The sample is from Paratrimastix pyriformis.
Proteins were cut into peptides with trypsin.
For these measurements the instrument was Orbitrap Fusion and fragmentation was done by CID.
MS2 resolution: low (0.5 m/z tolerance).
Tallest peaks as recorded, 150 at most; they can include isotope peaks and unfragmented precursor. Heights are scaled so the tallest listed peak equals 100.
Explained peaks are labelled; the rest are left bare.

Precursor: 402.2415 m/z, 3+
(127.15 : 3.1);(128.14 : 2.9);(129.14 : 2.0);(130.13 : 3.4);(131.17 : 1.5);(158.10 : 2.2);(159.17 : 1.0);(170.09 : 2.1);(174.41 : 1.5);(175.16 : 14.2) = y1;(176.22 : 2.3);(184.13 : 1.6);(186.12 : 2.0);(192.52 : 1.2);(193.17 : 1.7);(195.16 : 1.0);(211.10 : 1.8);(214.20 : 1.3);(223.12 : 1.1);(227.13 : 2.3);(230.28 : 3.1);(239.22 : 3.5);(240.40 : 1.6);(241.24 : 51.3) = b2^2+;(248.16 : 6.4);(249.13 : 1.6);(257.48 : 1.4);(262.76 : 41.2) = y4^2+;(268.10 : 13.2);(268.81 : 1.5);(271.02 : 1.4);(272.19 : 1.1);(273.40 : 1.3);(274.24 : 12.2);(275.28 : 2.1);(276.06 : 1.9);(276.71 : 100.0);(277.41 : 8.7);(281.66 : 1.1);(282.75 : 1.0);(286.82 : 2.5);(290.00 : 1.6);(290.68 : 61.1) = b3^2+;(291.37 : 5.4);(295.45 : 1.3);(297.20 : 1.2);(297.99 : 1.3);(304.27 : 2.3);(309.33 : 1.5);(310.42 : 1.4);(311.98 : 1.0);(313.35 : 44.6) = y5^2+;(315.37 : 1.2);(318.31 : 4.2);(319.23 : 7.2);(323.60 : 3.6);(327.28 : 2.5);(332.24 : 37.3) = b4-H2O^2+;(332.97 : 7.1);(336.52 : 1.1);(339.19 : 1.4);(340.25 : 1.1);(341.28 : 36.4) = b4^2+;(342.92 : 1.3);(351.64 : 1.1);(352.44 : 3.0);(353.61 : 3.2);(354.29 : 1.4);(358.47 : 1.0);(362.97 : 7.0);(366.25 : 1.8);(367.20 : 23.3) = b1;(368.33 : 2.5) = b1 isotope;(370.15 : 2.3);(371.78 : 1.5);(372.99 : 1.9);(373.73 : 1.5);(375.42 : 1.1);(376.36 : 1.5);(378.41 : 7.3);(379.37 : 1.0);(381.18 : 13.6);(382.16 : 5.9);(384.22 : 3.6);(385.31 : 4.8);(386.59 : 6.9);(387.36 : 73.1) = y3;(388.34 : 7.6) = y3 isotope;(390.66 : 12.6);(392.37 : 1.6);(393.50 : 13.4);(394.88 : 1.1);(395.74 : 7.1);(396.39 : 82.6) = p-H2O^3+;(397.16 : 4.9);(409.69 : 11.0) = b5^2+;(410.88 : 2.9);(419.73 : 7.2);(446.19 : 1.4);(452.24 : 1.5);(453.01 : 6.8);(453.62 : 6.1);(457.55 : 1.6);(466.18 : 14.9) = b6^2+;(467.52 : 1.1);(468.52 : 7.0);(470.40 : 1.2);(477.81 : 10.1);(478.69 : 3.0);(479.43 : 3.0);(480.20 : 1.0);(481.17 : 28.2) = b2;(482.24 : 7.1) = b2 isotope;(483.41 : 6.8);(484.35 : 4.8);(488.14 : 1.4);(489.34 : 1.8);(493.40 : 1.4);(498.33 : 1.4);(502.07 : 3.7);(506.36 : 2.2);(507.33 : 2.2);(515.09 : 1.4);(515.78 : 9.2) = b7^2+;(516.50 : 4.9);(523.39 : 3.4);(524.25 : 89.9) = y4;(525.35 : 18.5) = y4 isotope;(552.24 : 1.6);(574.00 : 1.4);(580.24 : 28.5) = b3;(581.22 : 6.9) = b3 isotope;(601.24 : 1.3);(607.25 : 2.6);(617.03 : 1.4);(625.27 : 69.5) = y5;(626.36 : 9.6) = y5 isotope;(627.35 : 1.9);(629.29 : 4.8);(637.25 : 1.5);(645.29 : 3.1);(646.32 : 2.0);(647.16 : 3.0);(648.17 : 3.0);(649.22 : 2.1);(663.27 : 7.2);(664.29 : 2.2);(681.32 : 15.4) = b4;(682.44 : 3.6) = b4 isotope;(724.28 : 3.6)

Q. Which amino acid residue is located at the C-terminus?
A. Arginine (R)

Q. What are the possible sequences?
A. [+229.1629]-HNVTHLVR 99%